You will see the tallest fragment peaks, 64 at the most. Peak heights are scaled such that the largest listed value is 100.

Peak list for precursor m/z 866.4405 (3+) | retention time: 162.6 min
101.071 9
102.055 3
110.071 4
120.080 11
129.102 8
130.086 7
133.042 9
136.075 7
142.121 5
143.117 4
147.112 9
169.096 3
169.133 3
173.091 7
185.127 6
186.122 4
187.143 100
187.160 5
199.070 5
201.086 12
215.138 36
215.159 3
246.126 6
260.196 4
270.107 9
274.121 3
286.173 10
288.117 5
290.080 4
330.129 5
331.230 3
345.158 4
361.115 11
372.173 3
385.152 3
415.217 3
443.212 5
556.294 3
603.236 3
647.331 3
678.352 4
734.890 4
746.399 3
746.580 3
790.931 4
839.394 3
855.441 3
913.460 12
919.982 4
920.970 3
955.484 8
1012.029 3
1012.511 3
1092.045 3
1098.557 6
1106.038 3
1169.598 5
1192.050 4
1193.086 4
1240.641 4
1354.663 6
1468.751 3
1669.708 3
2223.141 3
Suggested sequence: TIAEC[+57.0215]LAEELINAAK[+57.0215]GSSTSYAIK 0.75
Observed mass: 2596.300 Da
Peak identities:
mz,ion
102.06,E immonium
129.10,y1-H2O
130.09,y1-NH3
133.04,C(cam) immonium
136.08,Y immonium
147.11,y1
173.09,internal AE-CO
185.13,internal IA
187.14,a2
201.09,internal AE
215.14,b2
246.13,internal C[+57.0215]L-CO
260.20,y2
274.12,internal C[+57.0215]L
286.17,b3
290.08,internal EC[+57.0215]
330.13,internal AEE
331.23,y3
345.16,internal C[+57.0215]LA
361.12,internal AEC[+57.0215]
372.17,internal EEL
415.22,b4
443.21,internal LAEE
790.93,y15²⁺
839.39,y8-NH3
855.44,y16²⁺
913.46,y9
919.98,y17²⁺
955.48,y18²⁺
1012.03,y19²⁺
1092.05,y20²⁺
1098.56,y10
1169.60,y11
1240.64,y12
1354.66,y13

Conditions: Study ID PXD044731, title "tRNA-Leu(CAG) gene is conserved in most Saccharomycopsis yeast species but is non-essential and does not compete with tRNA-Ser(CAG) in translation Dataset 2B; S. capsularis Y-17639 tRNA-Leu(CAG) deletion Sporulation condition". Sample organism: Saccharomycopsis capsularis. Recorded for this sample: strain: NRRL Y-17639; genotype: tRNA-Leu(CAG) deletion; material: cells; treatment: sporulation condition; medium: YM agar; time: 24 days at 25 °C. Enzyme used for proteolysis: trypsin. Acquired on Q Exactive with HCD.